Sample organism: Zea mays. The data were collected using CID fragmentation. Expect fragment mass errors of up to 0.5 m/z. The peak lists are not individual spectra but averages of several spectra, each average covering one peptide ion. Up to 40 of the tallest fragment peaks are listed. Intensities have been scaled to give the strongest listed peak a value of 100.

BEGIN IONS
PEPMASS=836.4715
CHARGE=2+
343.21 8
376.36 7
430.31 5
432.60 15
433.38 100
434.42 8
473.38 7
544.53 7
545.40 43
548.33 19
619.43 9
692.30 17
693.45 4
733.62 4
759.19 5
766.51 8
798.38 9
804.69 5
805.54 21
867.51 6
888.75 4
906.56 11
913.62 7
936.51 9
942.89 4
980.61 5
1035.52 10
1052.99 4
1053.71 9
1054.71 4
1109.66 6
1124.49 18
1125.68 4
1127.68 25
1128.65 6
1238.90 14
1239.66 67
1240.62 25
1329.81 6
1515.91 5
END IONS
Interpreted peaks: 433.38 -> y2 | 1239.66 -> b9 | 545.40 -> b3 | 1127.68 -> y8 | 1240.62 -> b9 isotope | 805.54 -> b5 | 548.33 -> y3 | 692.30 -> b4 | 906.56 -> b6 | 1035.52 -> b7-H2O | 619.43 -> y4 | 1053.71 -> b7 | 766.51 -> y5 | 343.21 -> b1 | 376.36 -> y1 | 1128.65 -> y8 isotope | 867.51 -> y6 | 1329.81 -> y10 | 1109.66 -> y8-H2O | 430.31 -> b2 | 980.61 -> y7 | 693.45 -> b4 isotope | 1054.71 -> b7 isotope
Candidate peptides:
1. [TMT6plex]-LSDFLTFAN[Deamidated]GK[TMT6plex], 99%
Modifications: a TMT 6/10/11-plex tag on the N-terminus, deamidation on N9 and a TMT 6/10/11-plex tag on K11; Monoisotopic mass: 1670.9285 Da; Matched intensity: 77%; Stretches of unproven order: none